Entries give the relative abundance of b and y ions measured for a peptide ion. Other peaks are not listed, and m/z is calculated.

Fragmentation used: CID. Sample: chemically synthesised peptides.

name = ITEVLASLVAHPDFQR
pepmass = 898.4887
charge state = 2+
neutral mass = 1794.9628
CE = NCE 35
# m/z 相対強度 帰属
344.182 0.01 b3
443.250 0.06 b4
450.246 0.29 y3
485.249 0.02 y8(2+)
556.334 0.03 b5
565.273 0.06 y4
567.830 0.01 b11(2+)
585.307 0.03 y10(2+)
620.825 0.03 y11(2+)
627.371 0.05 b6
662.326 1.00 y5
677.367 0.06 y12(2+)
714.403 0.11 b7
726.902 0.08 y13(2+)
747.404 0.02 b14(2+)
791.423 0.12 y14(2+)
799.385 0.81 y6
811.433 0.02 b15(2+)
827.487 0.10 b8
841.947 0.04 y15(2+)
870.422 0.79 y7
926.556 0.09 b9
969.490 0.54 y8
997.593 0.13 b10
1082.574 0.19 y9
1134.652 0.45 b11
1169.606 0.40 y10
1231.704 0.02 b12
1240.643 0.30 y11
1346.731 0.16 b13
1353.727 0.11 y12
1452.796 0.01 y13
1493.800 0.02 b14
1621.858 0.03 b15

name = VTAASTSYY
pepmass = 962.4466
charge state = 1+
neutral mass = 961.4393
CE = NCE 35
# m/z 相対強度 帰属
343.198 0.03 b4
345.145 0.03 y2
430.230 0.10 b5
432.177 0.05 y3
531.277 0.10 b6
533.224 0.08 y4
618.309 0.20 b7
620.256 0.15 y5
691.293 0.15 y6
762.330 0.23 y7
781.373 1.00 b8

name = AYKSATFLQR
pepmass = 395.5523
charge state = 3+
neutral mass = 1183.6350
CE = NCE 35
# m/z 相対強度 帰属
152.092 0.01 y2(2+)
175.119 0.10 y1
208.634 0.26 y3(2+)
235.108 0.15 b2
261.140 0.06 b5(2+)
282.169 0.72 y4(2+)
303.178 0.84 y2
311.663 0.23 b6(2+)
332.692 0.10 y5(2+)
363.203 0.17 b3
368.211 0.07 y6(2+)
385.198 0.14 b7(2+)
411.727 0.02 y7(2+)
416.262 1.00 y3
441.740 0.33 b8(2+)
450.235 0.05 b4
475.775 0.58 y8(2+)
505.769 0.08 b9(2+)
521.272 0.13 b5
557.306 0.13 y9(2+)
563.330 0.40 y4
622.320 0.36 b6
769.388 0.23 b7
882.472 0.01 b8

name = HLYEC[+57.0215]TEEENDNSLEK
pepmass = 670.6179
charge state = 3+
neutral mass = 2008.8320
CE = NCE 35
# m/z 相対強度 帰属
251.150 0.03 b2
276.155 0.16 y2
352.147 0.04 b5(2+)
389.239 0.16 y3
402.671 0.09 b6(2+)
410.196 0.10 y7(2+)
414.214 0.10 b3
467.192 0.23 b7(2+)
474.717 0.14 y8(2+)
476.271 0.24 y4
531.714 0.53 b8(2+)
539.238 0.39 y9(2+)
543.256 0.19 b4
590.314 0.29 y5
596.235 0.77 b9(2+)
603.760 0.07 y10(2+)
653.256 0.61 b10(2+)
654.284 0.16 y11(2+)
703.287 0.33 b5
705.341 0.46 y6
710.770 0.31 b11(2+)
734.299 0.03 y12(2+)
767.791 0.19 b12(2+)
798.820 0.03 y13(2+)
804.334 0.37 b6
811.307 0.33 b13(2+)
819.384 0.81 y7
867.849 0.37 b14(2+)
880.352 0.03 y14(2+)
932.371 1.00 b15(2+)
933.377 0.89 b7
948.427 0.43 y8
1062.420 0.33 b8
1077.469 0.33 y9
1191.462 0.10 b9
1206.512 0.04 y10

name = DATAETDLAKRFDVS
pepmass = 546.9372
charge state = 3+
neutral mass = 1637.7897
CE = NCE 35
# m/z 相対強度 帰属
187.071 0.05 b2
205.118 0.02 y2
288.119 0.05 b3
359.156 0.02 b4
376.208 0.02 y6(2+)
411.727 0.03 y7(2+)
467.214 0.02 y4
468.269 0.21 y8(2+)
488.199 0.06 b5
508.748 0.06 b10(2+)
525.783 0.03 y9(2+)
576.306 0.08 y10(2+)
589.246 0.01 b6
623.315 0.05 y5
640.828 0.21 y11(2+)
660.333 0.06 b12(2+)
676.346 0.59 y12(2+)
704.273 0.06 b7
717.847 0.19 b13(2+)
726.870 1.00 y13(2+)
751.410 0.05 y6
762.389 0.03 y14(2+)
767.381 0.43 b14(2+)
822.447 0.02 y7
888.395 0.02 b9